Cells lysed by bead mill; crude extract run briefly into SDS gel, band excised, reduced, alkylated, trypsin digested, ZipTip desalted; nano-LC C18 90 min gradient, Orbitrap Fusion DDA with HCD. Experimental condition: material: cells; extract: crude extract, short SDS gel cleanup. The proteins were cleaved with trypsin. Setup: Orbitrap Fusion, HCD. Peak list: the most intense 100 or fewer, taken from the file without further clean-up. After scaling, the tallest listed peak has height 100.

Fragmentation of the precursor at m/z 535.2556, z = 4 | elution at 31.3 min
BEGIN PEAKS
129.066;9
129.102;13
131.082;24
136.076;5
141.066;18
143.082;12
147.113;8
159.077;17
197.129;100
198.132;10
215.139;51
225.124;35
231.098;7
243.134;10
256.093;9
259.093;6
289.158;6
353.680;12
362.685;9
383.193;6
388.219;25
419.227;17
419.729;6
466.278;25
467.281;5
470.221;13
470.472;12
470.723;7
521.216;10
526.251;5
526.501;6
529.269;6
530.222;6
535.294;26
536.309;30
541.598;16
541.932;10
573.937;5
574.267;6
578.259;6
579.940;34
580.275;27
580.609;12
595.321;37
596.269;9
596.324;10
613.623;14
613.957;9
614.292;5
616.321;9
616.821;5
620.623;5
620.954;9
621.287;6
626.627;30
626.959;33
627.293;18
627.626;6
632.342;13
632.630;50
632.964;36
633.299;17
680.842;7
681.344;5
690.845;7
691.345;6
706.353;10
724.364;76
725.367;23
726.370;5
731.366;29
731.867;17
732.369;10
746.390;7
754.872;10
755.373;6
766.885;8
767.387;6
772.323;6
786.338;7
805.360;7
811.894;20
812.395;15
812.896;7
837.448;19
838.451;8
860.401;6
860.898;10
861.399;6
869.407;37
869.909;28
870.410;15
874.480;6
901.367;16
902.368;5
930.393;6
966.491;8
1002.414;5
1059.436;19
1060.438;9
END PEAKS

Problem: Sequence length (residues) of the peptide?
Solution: 17 residues long.

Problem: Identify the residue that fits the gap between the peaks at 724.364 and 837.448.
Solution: Subtraction gives 113.084, which matches the residue mass of leucine or isoleucine (L/I) (113.084).

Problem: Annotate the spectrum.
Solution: y1 +K (147.113); y3 +YR (466.278); y4 +E (595.321); y5 +E (724.364); y5 2+ (362.685); y6 +I (837.448); y6 2+ (419.227); y7 +E (966.491); y10 2+ +REE (690.845); y11 2+ +Q (754.872); y12 2+ +N (811.894); y12 3+ (541.598); y13 2+ +D (869.407); y13 3+ (579.940); y14 3+ +T (613.623); y15 3+ +G (632.630); b2 +EL (243.134); y1-H2O (129.102); y4-H2O 2+ (289.158); y5-H2O (706.353); y5-H2O 2+ (353.680); y13-H2O 2+ (860.401); y13-NH3 2+ (860.898); b2-H2O (225.124); b4-H2O (383.193); a2 (215.139); internal GT-CO (131.082); internal GT-H2O (141.066); internal GT (159.077); internal EE-CO (231.098); internal EE (259.093); internal EEYR (578.259); imm. Y (136.076); y6 2+ isotope (419.729); y3 isotope (467.281); y12 3+ isotope (541.932); y13 3+ isotope (580.275); y13 3+ 2nd isotope (580.609); y4 isotope (596.324); y14 3+ isotope (613.957); y14 3+ 2nd isotope (614.292); y15 3+ isotope (632.964); y15 3+ 2nd isotope (633.299); y10 2+ isotope (691.345); y5 isotope (725.367); y5 2nd isotope (726.370); y11 2+ isotope (755.373); y12 2+ isotope (812.395); y12 2+ 2nd isotope (812.896); y6 isotope (838.451); y13-NH3 2+ isotope (861.399); y13 2+ isotope (869.909); y13 2+ 2nd isotope (870.410)

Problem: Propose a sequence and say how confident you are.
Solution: ELGTDNQREEEIEEYRK [99%]

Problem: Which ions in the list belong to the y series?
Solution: y1, y3, y4, y5, y6, y7, y10, y11, y12, y13, y14 and y15.

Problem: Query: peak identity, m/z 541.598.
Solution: Peak at m/z 541.598, assigned y12 3+: the last 12 residues (NQREEEIEEYRK), charge 3+.

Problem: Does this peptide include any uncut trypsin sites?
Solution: The missed-cleavage count is 2, with no cut after R8 and R16.